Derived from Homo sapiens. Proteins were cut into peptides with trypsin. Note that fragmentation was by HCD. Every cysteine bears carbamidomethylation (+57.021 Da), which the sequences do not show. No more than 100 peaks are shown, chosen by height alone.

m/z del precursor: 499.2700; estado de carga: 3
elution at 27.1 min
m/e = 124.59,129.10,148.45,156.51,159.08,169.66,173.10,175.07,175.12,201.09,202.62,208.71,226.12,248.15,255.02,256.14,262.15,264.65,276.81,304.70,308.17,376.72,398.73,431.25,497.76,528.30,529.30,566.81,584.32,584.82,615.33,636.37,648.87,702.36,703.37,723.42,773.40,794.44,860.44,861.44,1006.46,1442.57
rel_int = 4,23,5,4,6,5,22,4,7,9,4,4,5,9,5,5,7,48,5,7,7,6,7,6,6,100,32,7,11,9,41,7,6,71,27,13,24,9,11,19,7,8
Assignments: {"175.12": "y1 +R", "431.25": "y3 +QQ", "528.30": "y4 +P", "264.65": "y4²⁺", "615.33": "y5 +S", "308.17": "y5²⁺", "702.36": "y6 +S", "773.40": "y7 +A", "860.44": "y8 +S", "584.32": "y11²⁺ +PPL", "201.09": "b2 +AE", "262.15": "b5²⁺ +KPP", "636.37": "b6 +L", "723.42": "b7 +S", "256.14": "y4-NH3²⁺", "173.10": "a2", "159.08": "int(SA)", "175.07": "int(SS)", "226.12": "int(PQ)", "529.30": "y4 isotope", "584.82": "y11²⁺ isotope", "703.37": "y6 isotope"}
Putative IDs: {"AEKPPLSASSPQQR": "99%"}
Monoisotopic mass: 1494.7791 Da
Precursor error: +6.1 ppm
Species: Homo sapiens
Observed mass: 1494.788 Da